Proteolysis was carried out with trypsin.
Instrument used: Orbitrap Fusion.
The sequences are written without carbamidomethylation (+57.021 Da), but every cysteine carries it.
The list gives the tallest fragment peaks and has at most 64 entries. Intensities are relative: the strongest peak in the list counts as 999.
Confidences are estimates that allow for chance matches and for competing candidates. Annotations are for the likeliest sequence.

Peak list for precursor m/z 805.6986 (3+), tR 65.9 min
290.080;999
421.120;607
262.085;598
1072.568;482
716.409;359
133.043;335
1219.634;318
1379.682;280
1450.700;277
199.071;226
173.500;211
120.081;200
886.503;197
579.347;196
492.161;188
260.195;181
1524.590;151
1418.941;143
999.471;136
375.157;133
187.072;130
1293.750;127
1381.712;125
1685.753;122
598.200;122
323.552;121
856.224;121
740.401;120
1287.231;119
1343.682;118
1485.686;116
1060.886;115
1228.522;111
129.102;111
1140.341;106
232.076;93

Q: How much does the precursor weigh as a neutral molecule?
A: Mass (neutral) 2414.074 Da, computed as (m/z − 1.00728) × 3.

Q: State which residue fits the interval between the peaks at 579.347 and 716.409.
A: Observed 137.062, residue mass 137.059, matched to histidine (H).

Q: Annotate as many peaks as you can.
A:
mz,ion
120.081,immonium F
129.102,y1-H2O
133.043,a1
187.072,int GE
260.195,y2
262.085,a2
290.080,b2
421.120,b3
492.161,b4
579.347,y5
716.409,y6
886.503,y8
1072.568,y10
1219.634,y11
1379.682,y12
1450.700,y13

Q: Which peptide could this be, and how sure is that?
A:
1. CEMASTGEVACFGEGIHTAFLK - 99%

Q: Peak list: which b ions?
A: b2, b3 and b4.

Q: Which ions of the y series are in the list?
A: y2, y5, y6, y8, y10, y11, y12 and y13.